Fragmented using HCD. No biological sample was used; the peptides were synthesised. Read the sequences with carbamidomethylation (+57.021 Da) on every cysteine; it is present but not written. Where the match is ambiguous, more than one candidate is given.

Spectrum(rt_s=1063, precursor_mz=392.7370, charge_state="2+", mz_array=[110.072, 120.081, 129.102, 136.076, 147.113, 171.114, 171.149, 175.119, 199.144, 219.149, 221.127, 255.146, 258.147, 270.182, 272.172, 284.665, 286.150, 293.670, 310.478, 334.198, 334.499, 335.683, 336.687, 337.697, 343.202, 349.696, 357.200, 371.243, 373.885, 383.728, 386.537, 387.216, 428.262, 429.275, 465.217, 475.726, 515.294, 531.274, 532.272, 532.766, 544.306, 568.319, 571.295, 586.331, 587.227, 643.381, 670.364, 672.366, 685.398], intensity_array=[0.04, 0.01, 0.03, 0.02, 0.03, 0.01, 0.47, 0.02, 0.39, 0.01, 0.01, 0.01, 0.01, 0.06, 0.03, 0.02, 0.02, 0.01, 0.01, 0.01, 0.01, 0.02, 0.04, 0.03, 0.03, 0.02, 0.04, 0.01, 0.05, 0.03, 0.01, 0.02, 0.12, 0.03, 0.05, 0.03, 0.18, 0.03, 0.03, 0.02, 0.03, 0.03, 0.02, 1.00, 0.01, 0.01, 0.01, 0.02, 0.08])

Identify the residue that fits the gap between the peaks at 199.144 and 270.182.
It works out to 71.038, which fits alanine (A) (residue mass 71.037).

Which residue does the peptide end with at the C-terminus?
That is arginine (R).

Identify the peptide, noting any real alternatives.
VVASGVPR (99%)

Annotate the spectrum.
  175.12 y1
  272.17 y2
  371.24 y3
  428.26 y4
  515.29 y5
  258.15 y5²⁺
  586.33 y6
  293.67 y6²⁺
  685.40 y7
  343.20 y7²⁺
  199.14 b2
  270.18 b3
  255.15 y2-NH3
  568.32 y6-H2O
  284.67 y6-H2O²⁺
  334.20 y7-H2O²⁺
  171.15 a2
  383.73 precursor-H2O²⁺
  171.11 internal VA

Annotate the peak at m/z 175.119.
Identity of m/z 175.119: y1 - the last residue (R), charge 1+.